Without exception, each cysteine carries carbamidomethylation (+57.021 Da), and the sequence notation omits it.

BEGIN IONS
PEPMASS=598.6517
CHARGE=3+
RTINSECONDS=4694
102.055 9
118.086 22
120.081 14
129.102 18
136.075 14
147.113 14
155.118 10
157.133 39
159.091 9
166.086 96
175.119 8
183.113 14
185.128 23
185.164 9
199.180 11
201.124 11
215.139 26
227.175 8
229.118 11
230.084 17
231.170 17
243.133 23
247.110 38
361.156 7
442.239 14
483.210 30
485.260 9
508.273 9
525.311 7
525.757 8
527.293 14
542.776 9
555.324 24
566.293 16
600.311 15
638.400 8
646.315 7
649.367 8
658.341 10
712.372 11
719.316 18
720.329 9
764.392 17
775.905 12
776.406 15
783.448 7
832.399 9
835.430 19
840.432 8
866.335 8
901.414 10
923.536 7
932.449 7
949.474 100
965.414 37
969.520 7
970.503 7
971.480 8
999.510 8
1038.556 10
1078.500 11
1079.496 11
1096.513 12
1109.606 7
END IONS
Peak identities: 147.113 y1 +K, 525.311 y5, 638.400 y6 +L, 923.536 y9 +GEV, 1038.556 y10 +N(deam), 1109.606 y11 +A, 185.128 b2 +AL, 129.102 y1-18, 157.133 a2, 102.055 immonium E
Best candidate: ALESVNAAN(deam)GEVLAGIHK, probability 0.85
Mods: deamidation on N9; Elemental formula: C77H128N22O27; Calculated monoisotopic mass: 1792.9319 Da; Error: +0.7 ppm; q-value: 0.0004; Precursor neutral mass: 1792.933 Da; Order not shown by the fragments: A1-L2, E3-A7, G10-V12, A14-H17

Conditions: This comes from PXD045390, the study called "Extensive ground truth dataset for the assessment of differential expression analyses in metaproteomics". Peptides were generated by digestion with trypsin. Spectra were acquired by HCD fragmentation; the instrument was Orbitrap Exploris 480.